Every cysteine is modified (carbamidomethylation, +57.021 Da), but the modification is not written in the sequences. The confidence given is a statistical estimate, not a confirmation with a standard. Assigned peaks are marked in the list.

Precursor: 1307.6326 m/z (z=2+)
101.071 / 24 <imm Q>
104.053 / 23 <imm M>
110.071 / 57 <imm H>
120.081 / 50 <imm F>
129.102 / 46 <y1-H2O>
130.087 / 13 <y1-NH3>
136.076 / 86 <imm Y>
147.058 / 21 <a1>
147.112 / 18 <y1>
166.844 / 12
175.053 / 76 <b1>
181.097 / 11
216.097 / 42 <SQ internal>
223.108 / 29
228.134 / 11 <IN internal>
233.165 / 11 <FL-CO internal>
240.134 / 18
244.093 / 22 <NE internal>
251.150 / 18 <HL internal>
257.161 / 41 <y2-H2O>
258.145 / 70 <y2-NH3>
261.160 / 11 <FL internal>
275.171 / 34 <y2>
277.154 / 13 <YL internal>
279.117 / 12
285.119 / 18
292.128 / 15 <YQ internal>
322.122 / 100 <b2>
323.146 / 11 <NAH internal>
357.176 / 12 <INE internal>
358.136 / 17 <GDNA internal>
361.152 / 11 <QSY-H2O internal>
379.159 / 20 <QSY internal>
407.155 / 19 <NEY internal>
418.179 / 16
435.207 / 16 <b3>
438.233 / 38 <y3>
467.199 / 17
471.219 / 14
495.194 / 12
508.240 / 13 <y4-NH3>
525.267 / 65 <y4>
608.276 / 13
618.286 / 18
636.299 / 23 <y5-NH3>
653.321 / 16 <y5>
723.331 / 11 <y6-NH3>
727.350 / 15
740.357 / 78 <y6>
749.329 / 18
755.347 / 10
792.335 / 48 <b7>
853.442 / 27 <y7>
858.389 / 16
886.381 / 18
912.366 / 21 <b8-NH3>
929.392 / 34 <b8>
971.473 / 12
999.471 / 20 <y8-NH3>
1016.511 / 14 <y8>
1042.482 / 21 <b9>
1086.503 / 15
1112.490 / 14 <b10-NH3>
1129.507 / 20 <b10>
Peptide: (+43.01)-MFLGDNAHLSIINEYLSQSYQK
Reliability: 99%
Mods: carbamylation on the N-terminus | Calculated monoisotopic mass: 2613.2533 Da | Matched intensity: 82% | Bond coverage: 15 of 21 | From protein: Ras GTPase-activating-like protein IQGAP1 (IQGAP1, P46940) | Protein positions: 1240-1261 | Species: Homo sapiens | Observed mass: 2613.251 Da | Stretches of unproven order: G4-A7, I11-E14

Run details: Species: Homo sapiens. Cleaved with trypsin. Fragmentation: HCD.